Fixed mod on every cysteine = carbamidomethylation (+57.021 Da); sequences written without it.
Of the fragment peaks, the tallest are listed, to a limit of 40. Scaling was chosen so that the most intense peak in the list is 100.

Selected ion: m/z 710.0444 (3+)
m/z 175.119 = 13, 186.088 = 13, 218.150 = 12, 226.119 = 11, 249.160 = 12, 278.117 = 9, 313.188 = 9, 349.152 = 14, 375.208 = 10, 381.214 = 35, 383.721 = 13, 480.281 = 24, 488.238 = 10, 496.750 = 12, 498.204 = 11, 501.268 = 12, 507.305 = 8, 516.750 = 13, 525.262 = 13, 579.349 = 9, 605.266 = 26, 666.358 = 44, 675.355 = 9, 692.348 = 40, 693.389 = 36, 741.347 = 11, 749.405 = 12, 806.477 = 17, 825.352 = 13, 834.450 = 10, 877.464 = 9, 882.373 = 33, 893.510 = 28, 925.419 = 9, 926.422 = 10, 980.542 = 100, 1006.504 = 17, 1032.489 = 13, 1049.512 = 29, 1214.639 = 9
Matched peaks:
- internal GQ, 186.088
- y2, 218.150
- internal NVV, 313.188
- b7(2+), 375.208
- y3, 381.214
- y4, 480.281
- b9-NH3(2+), 488.238
- b9(2+), 496.750
- b4, 507.305
- b10-NH3(2+), 516.750
- b10(2+), 525.262
- y5, 579.349
- b6-NH3, 675.355
- y6, 693.389
- b7, 749.405
- y7, 806.477
- b8, 877.464
- y8, 893.510
- y9, 980.542
- b10-NH3, 1032.489
- b10, 1049.512
Candidate: [Carbamyl]-KVHVGQGQDGVSSINVVYAK
Match probability: 75%
Competing matches: K[Carbamyl]VHVGQGQDGVSSINVVYAK (prob. 15%)
Species: Arabidopsis thaliana
Observed mass: 2127.111 Da

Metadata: The sample was sourced from Arabidopsis thaliana. Sample conditions: material: whole seedlings; time: 11 days old. The protease here was trypsin. Mass spectrometer: Orbitrap Fusion Lumos. Fragmentation method: HCD.